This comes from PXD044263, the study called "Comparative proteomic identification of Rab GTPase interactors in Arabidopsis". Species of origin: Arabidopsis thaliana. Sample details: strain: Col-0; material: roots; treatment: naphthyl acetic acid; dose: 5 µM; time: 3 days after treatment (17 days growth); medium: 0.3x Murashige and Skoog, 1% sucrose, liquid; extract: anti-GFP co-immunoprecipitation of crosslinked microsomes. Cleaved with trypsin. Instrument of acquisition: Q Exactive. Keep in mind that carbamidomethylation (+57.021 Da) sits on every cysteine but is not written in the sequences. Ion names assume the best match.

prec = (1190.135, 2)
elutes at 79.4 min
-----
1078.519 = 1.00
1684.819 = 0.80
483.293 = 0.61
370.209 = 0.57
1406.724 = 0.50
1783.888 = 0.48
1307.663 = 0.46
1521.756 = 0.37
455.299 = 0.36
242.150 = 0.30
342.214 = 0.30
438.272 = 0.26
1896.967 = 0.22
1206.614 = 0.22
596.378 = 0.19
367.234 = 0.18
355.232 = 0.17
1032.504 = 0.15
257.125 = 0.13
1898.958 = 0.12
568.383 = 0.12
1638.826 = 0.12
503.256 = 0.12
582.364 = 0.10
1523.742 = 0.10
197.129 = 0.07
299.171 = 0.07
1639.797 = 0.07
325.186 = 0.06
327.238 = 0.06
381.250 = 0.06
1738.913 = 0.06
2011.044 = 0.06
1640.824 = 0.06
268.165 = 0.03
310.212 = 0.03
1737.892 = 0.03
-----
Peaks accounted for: 503.256 = y4, 1078.519 = y9, 1206.614 = y10 +K, 1307.663 = y11 +T, 1406.724 = y12 +V, 1521.756 = y13 +D, 1684.819 = y14 +Y, 1783.888 = y15 +V, 1896.967 = y16 +L, 242.150 = b3 +GAL, 299.171 = b4 +G, 370.209 = b5 +A, 483.293 = b6 +L, 596.378 = b7 +L, 342.214 = a5, 455.299 = a6, 568.383 = a7, 355.232 = internal-LGAL
Suggested sequence: GALGALLVYDVTKPTTFENVS(fo)R
Certainty: 80%
Next best: none found
Measured neutral mass: 2378.255 Da